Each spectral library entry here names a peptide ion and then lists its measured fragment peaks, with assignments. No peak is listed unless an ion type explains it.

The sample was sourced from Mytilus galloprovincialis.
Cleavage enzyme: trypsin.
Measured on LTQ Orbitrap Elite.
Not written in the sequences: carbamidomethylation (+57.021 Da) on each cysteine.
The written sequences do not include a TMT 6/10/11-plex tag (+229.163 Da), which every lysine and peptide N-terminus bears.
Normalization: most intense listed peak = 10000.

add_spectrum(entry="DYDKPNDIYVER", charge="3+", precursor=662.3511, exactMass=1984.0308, mass_to_charge=np.array([136.075, 158.092, 175.119, 230.170, 327.130, 345.197, 566.293, 623.287, 679.376, 684.388, 980.540, 1005.498, 1306.665, 1362.746, 1419.752]), intensity=np.array([2835, 1013, 7258, 10000, 2307, 2755, 974, 4811, 5087, 818, 2214, 4028, 9243, 1471, 1582]), assignment=["imm Y", "y1-NH3", "y1", "tag ion", "internal PND", "b1", "y4", "b3", "y5", "internal DKPN", "b4", "y8", "b7", "y9", "b8"])
Est. probability: 0.99

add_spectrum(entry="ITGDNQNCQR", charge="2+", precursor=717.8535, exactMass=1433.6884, mass_to_charge=np.array([133.043, 175.119, 230.170, 286.150, 303.177, 315.259, 343.254, 444.302, 446.181, 463.207, 501.322, 560.224, 577.249, 616.350, 730.392, 802.328, 819.352, 830.460, 858.452, 972.493, 991.393, 1092.448]), intensity=np.array([659, 2498, 10000, 682, 611, 3074, 2277, 903, 667, 638, 715, 1339, 698, 4060, 2053, 1108, 5156, 1016, 923, 925, 1300, 3135]), assignment=["imm C(cam)", "y1", "tag ion", "y2-NH3", "y2", "a1", "b1", "b2", "y3-NH3", "y3", "b3", "y4-NH3", "y4", "b4", "b5", "y6-NH3", "y6", "a6", "b6", "b7", "y8", "y9"])
Est. probability: 0.99